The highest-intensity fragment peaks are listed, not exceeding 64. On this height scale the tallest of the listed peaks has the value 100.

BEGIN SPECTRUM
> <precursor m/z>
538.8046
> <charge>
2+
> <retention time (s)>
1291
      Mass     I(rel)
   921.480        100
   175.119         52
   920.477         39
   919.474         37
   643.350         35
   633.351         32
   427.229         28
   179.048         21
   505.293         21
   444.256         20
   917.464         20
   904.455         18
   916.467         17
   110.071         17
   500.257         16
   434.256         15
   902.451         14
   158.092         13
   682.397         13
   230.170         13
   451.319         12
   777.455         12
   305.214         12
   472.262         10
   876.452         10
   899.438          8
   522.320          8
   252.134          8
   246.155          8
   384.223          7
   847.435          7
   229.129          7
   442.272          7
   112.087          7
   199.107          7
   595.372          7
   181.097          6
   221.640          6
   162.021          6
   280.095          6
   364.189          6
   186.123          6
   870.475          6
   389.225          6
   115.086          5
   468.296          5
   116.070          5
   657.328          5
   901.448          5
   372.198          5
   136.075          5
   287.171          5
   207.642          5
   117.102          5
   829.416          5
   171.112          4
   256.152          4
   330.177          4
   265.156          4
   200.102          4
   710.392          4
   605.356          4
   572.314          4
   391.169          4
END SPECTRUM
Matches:
1. [+304.2071]-EAQPTAR - 0.95
Mods: a TMTpro tag on the N-terminus; Theoretical neutral mass: 1075.5947 Da; Mass error: -0.0 ppm; Bond coverage: 5 of 6; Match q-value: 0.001; From protein: Ligand dependent nuclear receptor corepressor (Lcor, A0A571BF12); Taxon: Mus musculus; Observed mass: 1075.595 Da; Order not shown by the fragments: P4-T5
Interpreted peaks: 112.087: Imm-R-NH3, 158.092: y1-NH3, 175.119: y1, 229.129: y2-NH3, 246.155: y2, 305.214: whole tag, 330.177: y3-NH3, 427.229: y4-NH3, 434.256: b1, 444.256: y4, 505.293: b2, 572.314: y5, 605.356: a3, 633.351: b3, 643.350: y6

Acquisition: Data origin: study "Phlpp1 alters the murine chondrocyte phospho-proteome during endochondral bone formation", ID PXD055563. Sample organism: Mus musculus. The sample: material: chondrocytes; extract: total protein (unenriched); fraction: 12. The sample was digested using trypsin. Spectra from Orbitrap Fusion Lumos.